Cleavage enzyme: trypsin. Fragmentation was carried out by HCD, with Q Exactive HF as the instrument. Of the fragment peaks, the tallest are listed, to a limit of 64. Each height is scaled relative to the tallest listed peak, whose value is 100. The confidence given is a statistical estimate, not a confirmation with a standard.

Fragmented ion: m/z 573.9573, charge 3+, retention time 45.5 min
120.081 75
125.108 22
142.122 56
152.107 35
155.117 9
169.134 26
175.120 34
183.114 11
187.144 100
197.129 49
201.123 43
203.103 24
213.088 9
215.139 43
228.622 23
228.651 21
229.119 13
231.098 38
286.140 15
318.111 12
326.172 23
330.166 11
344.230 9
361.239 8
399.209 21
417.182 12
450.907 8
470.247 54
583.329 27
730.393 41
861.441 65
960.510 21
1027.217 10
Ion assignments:
120.081,immonium F
175.120,y1
187.144,a2
197.129,b2-H2O
201.123,int. EV-CO
203.103,int. TE-CO
213.088,int. TE-H2O
215.139,b2
229.119,int. EV
231.098,int. TE
286.140,int. VAD
318.111,int. ADM
326.172,b3-H2O
330.166,int. TEV
399.209,y3
417.182,int. VADM
470.247,y4
583.329,y5
730.393,y6
861.441,y7
960.510,y8
Candidates:
1. LTEVADMVMFLASHR (99%)
Molecular formula: C75H122N20O22S2 | Monoisotopic mass: 1718.8484 Da | Error: +1.0 ppm | Bond coverage: 8 of 14 | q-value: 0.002 | Order not fixed by the main ion series: L1-T2, E3-M7, S13-H14